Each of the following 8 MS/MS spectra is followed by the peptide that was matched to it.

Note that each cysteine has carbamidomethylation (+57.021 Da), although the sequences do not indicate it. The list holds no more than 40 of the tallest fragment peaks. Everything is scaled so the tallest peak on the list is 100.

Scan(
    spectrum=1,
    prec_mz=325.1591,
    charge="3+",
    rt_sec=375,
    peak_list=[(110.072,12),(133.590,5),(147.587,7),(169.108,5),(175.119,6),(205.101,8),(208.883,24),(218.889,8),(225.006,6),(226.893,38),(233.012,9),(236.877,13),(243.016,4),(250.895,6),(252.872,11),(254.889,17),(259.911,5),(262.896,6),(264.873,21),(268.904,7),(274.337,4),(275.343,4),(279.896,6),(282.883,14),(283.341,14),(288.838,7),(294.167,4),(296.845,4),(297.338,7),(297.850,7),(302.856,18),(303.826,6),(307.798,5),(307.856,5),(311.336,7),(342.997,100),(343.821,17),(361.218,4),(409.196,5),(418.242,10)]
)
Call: RHDM[+15.9949]GSVR, probability 0.90
Explained peaks: 175.119 y1, 361.218 y3, 418.242 y4, 294.167 b2, 147.587 b2^2, 409.196 b3, 205.101 b3^2, 303.826 precursor-CH4SO^3, 110.072 imm. H

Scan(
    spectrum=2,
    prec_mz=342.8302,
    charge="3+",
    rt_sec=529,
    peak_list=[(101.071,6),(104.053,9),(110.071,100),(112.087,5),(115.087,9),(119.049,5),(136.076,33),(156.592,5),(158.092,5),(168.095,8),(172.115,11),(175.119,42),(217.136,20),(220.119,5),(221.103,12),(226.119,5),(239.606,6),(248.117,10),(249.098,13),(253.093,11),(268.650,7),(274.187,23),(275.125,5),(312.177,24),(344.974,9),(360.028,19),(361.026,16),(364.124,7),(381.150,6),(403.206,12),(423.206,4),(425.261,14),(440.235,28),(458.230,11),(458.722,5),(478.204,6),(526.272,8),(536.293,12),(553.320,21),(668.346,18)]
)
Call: YEAHHDVR, probability 0.90
Explained peaks: 175.119 y1, 274.187 y2, 526.272 y4, 158.092 y1-NH3, 423.206 y7-H2O^2, 110.071 imm. H, 112.087 imm. R-NH3, 136.076 imm. Y

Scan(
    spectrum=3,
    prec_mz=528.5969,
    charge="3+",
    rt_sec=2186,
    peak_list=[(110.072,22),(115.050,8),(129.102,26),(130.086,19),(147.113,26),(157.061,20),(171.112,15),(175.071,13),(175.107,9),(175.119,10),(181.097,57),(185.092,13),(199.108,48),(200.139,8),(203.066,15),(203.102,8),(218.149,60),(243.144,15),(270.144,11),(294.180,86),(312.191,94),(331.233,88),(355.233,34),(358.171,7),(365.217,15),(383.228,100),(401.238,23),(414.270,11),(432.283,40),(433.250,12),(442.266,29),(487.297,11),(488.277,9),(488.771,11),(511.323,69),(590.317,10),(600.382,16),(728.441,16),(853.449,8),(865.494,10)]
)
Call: SDTTADQHQLQALR, probability 0.90
Explained peaks: 175.119 y1, 487.297 y4, 600.382 y5, 728.441 y6, 865.494 y7, 433.250 y7^2, 590.317 y10^2, 203.066 b2, 488.771 y8-NH3^2, 175.071 a2, 110.072 imm. H

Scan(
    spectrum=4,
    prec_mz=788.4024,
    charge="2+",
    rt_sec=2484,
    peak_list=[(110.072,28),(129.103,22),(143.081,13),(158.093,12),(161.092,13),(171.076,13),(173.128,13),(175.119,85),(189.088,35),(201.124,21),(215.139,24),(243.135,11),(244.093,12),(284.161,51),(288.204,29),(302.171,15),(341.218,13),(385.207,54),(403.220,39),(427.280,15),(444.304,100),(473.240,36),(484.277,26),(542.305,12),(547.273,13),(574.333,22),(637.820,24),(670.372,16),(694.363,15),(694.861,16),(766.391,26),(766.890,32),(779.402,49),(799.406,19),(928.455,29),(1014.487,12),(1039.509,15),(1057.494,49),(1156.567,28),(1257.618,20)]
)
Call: STLTVEEEQDRLR, probability 0.99
Explained peaks: 175.119 y1, 288.204 y2, 444.304 y3, 473.240 y7^2, 637.820 y10^2, 694.363 y11^2, 189.088 b2, 302.171 b3, 403.220 b4, 158.093 y1-NH3, 427.280 y3-NH3, 542.305 y4-NH3, 799.406 y6-NH3, 928.455 y7-NH3, 1057.494 y8-NH3, 1156.567 y9-NH3, 1257.618 y10-NH3, 171.076 b2-H2O, 284.161 b3-H2O, 385.207 b4-H2O, 484.277 b5-H2O, 161.092 a2, 779.402 precursor-H2O^2, 173.128 internal TV-CO, 201.124 internal TV, 215.139 internal TL, 244.093 internal QD, 694.861 y11^2+i

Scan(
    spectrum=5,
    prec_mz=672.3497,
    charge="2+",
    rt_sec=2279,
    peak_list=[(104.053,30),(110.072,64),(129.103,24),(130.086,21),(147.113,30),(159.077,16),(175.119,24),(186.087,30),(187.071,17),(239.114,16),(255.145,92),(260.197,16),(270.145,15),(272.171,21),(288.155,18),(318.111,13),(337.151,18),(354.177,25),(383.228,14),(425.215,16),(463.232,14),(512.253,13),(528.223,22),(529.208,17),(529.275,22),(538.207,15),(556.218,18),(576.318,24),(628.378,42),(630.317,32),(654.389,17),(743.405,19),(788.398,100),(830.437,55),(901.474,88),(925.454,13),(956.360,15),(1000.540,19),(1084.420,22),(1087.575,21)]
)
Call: GGAASVASITPQER, probability 0.99
Explained peaks: 175.119 y1, 529.275 y4, 630.317 y5, 743.405 y6, 830.437 y7, 901.474 y8, 1000.540 y9, 1087.575 y10, 186.087 b3, 239.114 b4-H2O, 425.215 b6-H2O

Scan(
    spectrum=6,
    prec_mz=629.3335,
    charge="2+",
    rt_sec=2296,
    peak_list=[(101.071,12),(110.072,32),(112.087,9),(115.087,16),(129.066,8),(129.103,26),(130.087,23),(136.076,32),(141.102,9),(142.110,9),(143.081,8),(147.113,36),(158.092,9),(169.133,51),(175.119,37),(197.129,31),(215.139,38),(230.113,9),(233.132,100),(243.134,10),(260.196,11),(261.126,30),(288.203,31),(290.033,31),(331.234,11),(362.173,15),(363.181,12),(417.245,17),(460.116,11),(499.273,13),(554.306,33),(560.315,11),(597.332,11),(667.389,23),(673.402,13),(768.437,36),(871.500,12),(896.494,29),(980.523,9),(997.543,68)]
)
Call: M[+15.9949]ITQTLHELR, probability 0.99
Explained peaks: 175.119 y1, 288.203 y2, 417.245 y3, 554.306 y4, 667.389 y5, 768.437 y6, 896.494 y7, 997.543 y8, 499.273 y8^2, 261.126 b2, 362.173 b3, 158.092 y1-NH3, 980.523 y8-NH3, 197.129 b2-CH4SO, 233.132 a2, 597.332 precursor-CH4SO^2, 215.139 internal IT, 230.113 internal TQ, 243.134 internal EL, 101.071 imm. Q, 110.072 imm. H, 112.087 imm. R-NH3

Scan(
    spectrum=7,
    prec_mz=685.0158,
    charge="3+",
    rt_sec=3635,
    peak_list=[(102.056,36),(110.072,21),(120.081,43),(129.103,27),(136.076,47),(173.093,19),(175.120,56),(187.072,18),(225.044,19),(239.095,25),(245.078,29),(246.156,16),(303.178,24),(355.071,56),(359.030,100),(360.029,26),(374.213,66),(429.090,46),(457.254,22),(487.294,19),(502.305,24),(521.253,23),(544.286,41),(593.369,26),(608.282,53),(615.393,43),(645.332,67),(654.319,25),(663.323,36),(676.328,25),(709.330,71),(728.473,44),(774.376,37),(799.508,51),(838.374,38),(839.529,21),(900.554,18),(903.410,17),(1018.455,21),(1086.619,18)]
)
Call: KPLYILATADEETSM[+15.9949]AGAR, probability 0.99
Explained peaks: 175.120 y1, 246.156 y2, 303.178 y3, 374.213 y4, 521.253 y5, 608.282 y6, 709.330 y7, 838.374 y8, 502.305 b4, 615.393 b5, 728.473 b6, 799.508 b7, 900.554 b8, 1086.619 b10, 457.254 y5-CH4SO, 544.286 y6-CH4SO, 645.332 y7-CH4SO, 774.376 y8-CH4SO, 173.093 internal AT, 187.072 internal AD, 245.078 internal DE, 487.294 internal PLYI, 102.056 imm. E, 136.076 imm. Y

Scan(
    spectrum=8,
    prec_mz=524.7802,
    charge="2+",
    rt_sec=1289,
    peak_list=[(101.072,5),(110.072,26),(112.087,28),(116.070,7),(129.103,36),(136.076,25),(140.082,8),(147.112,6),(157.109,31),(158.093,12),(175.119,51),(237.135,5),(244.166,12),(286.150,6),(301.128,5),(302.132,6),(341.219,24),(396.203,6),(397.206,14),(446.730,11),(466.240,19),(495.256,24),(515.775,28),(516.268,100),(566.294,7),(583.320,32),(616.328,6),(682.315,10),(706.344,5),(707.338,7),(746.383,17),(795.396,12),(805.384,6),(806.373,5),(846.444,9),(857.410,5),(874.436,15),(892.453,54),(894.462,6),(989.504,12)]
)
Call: RPLSEYQR, probability 0.99
Explained peaks: 175.119 y1, 466.240 y3, 682.315 y5, 795.396 y6, 892.453 y7, 446.730 y7^2, 583.320 b5, 746.383 b6, 874.436 b7, 157.109 y1-H2O, 158.093 y1-NH3, 286.150 y2-NH3, 237.135 b2-NH3, 566.294 b5-NH3, 857.410 b7-NH3, 846.444 a7, 515.775 precursor-H2O^2, 516.268 precursor-NH3^2, 101.072 imm. Q, 112.087 imm. R-NH3, 136.076 imm. Y

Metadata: Enzyme used for proteolysis: trypsin. The mass spectrometer used was Q Exactive HF, with HCD as the fragmentation method.